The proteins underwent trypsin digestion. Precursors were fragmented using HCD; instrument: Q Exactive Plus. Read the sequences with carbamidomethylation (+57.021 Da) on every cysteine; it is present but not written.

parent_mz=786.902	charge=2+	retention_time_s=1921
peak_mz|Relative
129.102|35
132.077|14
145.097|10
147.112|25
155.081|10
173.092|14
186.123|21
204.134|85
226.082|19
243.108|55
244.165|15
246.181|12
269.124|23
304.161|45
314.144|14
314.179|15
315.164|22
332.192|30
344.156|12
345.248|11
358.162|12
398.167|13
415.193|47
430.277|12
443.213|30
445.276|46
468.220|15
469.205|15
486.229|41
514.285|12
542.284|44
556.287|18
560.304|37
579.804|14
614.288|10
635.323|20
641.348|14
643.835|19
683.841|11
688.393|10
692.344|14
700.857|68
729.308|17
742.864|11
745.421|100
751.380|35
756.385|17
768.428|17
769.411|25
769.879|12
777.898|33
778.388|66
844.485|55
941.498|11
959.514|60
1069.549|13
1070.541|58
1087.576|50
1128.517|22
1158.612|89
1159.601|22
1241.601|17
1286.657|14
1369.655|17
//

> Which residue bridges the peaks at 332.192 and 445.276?
The gap equals 113.084 and corresponds to leucine or isoleucine (L/I), which has a residue mass of 113.084.

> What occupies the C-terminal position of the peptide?
That is lysine (K).

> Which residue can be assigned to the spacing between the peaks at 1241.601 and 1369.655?
A residue mass of 128.059, that of glutamine (Q), matches the observed gap of 128.054.

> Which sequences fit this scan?
ATNQAQDVGKDLQGK 99%

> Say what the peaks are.
y1-H2O 129.102
a2 145.097
y1 147.112
b2-H2O 155.081
b2 173.092
y2-H2O 186.123
y2 204.134
NQ internal 243.108
b3-H2O 269.124
NQA internal 314.144
y3-H2O 314.179
y3-NH3 315.164
y3 332.192
TNQ internal 344.156
b4-NH3 398.167
b4 415.193
y4 445.276
b5-H2O 468.220
b5-NH3 469.205
b5 486.229
y5-H2O 542.284
y5 560.304
y11++ 579.804
b6 614.288
y12-NH3++ 635.323
y12++ 643.835
y6 688.393
y13-NH3++ 692.344
y13++ 700.857
b7 729.308
y14-NH3++ 742.864
y7 745.421
y14++ 751.380
prec-H2O++ 777.898
prec-NH3++ 778.388
y8 844.485
y9-H2O 941.498
y9 959.514
y10-H2O 1069.549
y10-NH3 1070.541
y10 1087.576
b11 1128.517
y11 1158.612
b12 1241.601
y12 1286.657
b13 1369.655

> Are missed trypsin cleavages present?
Cleavage did not occur after K10; the total is 1.

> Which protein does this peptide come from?
Uncharacterized protein (AXG93_638s1160, A0A176W525), residues 160 to 174.